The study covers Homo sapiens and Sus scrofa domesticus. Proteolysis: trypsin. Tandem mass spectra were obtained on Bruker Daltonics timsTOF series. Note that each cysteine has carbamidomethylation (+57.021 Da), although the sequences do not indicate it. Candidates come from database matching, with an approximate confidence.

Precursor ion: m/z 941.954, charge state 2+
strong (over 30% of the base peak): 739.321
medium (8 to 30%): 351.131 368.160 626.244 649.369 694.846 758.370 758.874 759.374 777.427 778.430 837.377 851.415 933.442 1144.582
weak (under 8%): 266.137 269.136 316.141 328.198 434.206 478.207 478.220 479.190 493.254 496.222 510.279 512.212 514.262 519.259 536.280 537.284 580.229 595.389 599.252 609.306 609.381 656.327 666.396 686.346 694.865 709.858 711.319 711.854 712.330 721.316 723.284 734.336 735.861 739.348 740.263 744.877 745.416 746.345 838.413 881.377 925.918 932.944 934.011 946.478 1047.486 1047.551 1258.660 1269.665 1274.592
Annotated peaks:
368.160	y2
496.222	y3
609.306	y4
837.377	y6
1144.582	y9
626.244	b5
739.321	b6
933.442	b8
1274.592	b11
758.370	b13++
851.415	b14++
478.207	y3-H2O
479.190	y3-NH3
721.316	b6-H2O
932.944	precursor-H2O++
493.254	int. HQNI
649.369	int. PPLNNL
758.874	b13++ M+1
759.374	b13++ M+2
Leading candidate: MDHQNIPPLNNLQWY
Probability correct: 0.99
Mods: none
Monoisotopic mass: 1881.8832 Da
Cleavages seen: 8 of 14
Protein's organism: Homo sapiens
Measured neutral mass: 1881.893 Da
Residues whose order the peaks leave open: M1-N5